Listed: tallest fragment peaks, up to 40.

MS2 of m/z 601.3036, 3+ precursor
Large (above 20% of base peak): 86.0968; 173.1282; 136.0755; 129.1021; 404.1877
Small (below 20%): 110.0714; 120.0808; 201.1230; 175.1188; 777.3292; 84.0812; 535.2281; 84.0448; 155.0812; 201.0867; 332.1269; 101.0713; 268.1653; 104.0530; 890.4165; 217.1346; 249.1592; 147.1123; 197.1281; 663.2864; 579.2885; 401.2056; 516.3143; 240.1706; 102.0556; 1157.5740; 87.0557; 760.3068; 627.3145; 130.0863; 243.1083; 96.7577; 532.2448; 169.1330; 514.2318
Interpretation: TVAEMIPGILNQMGGDR [firm, 99%]
Calculated monoisotopic mass: 1800.8862 Da; Precursor error: +1.5 ppm; Explained intensity: 70%; Bonds covered: 10 of 16; Source protein: Transcription factor BTF3 (TRIADDRAFT_64133, B3S3N5); Residues whose order the peaks leave open: T1-V2, A3-E4, P7-I9, G14-D16
Interpreted peaks: 84.0448 Imm-E-H2O, 86.0968 Imm-L/I, 87.0557 Imm-N, 101.0713 Imm-Q, 102.0556 Imm-E, 104.0530 Imm-M, 155.0812 PG internal, 173.1282 a2, 175.1188 y1, 201.0867 AE internal, 201.1230 b2, 243.1083 NQ internal, 268.1653 IPG internal, 332.1269 AEM internal, 401.2056 b4, 404.1877 y4, 514.2318 b5-H2O, 532.2448 b5, 535.2281 y5, 579.2885 y11++, 627.3145 b6-H2O, 663.2864 y6, 760.3068 y7-NH3, 777.3292 y7, 890.4165 y8, 1157.5740 y11

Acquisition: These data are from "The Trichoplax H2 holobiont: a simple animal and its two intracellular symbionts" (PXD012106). Sample from Trichoplax sp. H2. Experimental condition: material: whole animals. For digestion, trypsin was used. The instrument was Q Exactive, and the fragmentation method was HCD.